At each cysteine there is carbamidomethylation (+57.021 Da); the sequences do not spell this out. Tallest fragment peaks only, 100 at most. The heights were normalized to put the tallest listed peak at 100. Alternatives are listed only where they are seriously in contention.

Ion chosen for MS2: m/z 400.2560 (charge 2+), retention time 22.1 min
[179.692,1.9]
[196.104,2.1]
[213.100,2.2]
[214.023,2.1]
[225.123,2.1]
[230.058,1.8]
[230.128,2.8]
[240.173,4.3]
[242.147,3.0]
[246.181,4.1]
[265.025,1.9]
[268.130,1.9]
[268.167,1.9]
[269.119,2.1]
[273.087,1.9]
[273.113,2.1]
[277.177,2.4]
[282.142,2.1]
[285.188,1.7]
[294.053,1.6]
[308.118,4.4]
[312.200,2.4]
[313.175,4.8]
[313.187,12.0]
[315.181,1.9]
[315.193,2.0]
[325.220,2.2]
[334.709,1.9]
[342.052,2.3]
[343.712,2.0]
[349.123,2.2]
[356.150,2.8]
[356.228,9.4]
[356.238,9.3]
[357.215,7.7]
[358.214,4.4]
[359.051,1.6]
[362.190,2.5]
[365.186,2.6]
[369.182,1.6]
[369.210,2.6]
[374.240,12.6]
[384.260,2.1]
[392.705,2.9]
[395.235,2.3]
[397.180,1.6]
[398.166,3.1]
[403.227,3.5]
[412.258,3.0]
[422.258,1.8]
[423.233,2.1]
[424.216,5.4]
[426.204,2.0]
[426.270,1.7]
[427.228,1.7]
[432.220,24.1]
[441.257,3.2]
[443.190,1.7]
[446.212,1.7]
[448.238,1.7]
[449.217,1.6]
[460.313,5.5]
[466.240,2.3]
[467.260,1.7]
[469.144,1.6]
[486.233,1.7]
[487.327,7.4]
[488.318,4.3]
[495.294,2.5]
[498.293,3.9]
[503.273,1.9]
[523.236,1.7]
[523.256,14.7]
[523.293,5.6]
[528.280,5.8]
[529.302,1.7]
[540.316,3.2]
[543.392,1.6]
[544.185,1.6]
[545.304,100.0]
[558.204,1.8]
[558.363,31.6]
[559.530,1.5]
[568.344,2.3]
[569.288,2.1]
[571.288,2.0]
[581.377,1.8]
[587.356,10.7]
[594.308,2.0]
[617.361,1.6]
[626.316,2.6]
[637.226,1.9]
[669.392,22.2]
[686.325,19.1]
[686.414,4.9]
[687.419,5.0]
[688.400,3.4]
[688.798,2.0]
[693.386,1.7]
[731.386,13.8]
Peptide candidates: {"LQALQVK": "98%"}
PTMs: none
Elemental formula: C36H66N10O10
Intensity explained: 24%
Cleavages seen: 5 of 6
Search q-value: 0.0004
Protein: Flagellin FljJ (fljJ, P02969)
Location: 245-251
Taxon: Caulobacter vibrioides
Residues whose order the peaks leave open: V6-K7
Peak annotations: 225.123 b2-17; 242.147 b2; 246.181 y2; 285.188 a3; 313.187 b3; 343.712 y6^2; 356.228 y3-18; 357.215 y3-17; 374.240 y3; 426.270 b4; 487.327 y4; 558.363 y5; 669.392 y6-17; 686.414 y6

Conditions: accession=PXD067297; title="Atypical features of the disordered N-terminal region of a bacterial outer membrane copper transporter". The sample comes from Caulobacter vibrioides NA1000. Conditions of this sample: strain: NA1000; medium: PYE. The protein sample was treated with trypsin for digestion. The instrument used was timsTOF Pro.